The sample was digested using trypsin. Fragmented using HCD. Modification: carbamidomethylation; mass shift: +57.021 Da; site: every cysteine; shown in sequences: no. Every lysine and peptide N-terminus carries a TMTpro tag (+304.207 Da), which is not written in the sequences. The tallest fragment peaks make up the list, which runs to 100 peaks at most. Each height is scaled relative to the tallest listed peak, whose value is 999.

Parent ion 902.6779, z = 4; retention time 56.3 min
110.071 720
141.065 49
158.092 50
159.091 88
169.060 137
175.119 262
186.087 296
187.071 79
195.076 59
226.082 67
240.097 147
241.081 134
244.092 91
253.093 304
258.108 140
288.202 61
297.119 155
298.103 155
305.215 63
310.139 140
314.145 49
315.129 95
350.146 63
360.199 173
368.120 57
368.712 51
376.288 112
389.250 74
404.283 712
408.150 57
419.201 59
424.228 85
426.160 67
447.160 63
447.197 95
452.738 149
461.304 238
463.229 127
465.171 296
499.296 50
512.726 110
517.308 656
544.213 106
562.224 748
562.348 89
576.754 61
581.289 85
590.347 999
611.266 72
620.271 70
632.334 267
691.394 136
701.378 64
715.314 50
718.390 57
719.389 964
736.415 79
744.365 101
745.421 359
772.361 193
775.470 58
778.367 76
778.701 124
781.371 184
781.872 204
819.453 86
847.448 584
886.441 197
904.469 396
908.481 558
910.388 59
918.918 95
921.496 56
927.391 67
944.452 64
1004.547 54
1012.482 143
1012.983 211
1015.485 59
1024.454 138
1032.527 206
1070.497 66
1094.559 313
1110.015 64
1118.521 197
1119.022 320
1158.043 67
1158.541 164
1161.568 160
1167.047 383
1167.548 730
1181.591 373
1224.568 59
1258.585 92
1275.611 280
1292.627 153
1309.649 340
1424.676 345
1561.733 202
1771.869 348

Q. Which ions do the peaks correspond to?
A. imm H = 110.07; y(1)-NH3 = 158.09; imm W = 159.09; internal GE-H2O = 169.06; y(1) = 175.12; internal QG = 186.09; internal GE = 187.07; internal EN-H2O = 226.08; internal EQ-H2O = 240.10; internal EN = 244.09; internal DH = 253.09; internal EQ = 258.11; y(2) = 288.20; internal EQG-H2O = 297.12; tag ion = 305.22; internal PPD = 310.14; internal QGQ = 314.15; internal EQG = 315.13; internal PDH = 350.15; internal DHD = 368.12; a(1) = 376.29; y(3) = 389.25; b(1) = 404.28; internal PPDH = 447.20; b(2) = 461.30; internal HDPI = 463.23; internal PDHD = 465.17; y(4)-H2O = 499.30; y(4) = 517.31; internal PPDHD = 562.22; a(3) = 562.35; b(3) = 590.35; y(5) = 632.33; a(4) = 691.39; b(4)-H2O = 701.38; b(4) = 719.39; y(6) = 745.42; y(12)-H2O²⁺ = 772.36; y(19)³⁺ = 778.37; y(19)³⁺+i = 778.70; y(12)²⁺ = 781.37; y(12)²⁺+i = 781.87; a(5) = 819.45; b(5) = 847.45; y(14)²⁺ = 886.44; b(6) = 904.47; y(7) = 908.48; b(14)²⁺ = 918.92; y(16)²⁺ = 1012.48; y(16)²⁺+i = 1012.98; b(7) = 1032.53; y(8) = 1094.56; y(18)-NH3²⁺ = 1110.02; y(18)²⁺ = 1118.52; y(18)²⁺+i = 1119.02; y(19)-H2O²⁺ = 1158.04; y(19)-NH3²⁺ = 1158.54; b(8) = 1161.57; y(19)²⁺ = 1167.05; y(19)²⁺+i = 1167.55; y(9) = 1181.59; b(9)-NH3 = 1258.59; b(9) = 1275.61; y(10)-NH3 = 1292.63; y(10) = 1309.65; y(11) = 1424.68; y(12) = 1561.73; y(14) = 1771.87

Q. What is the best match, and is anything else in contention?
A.
- VGEEQGQENPPDHDPIHDQSWYLDQTLR (99%)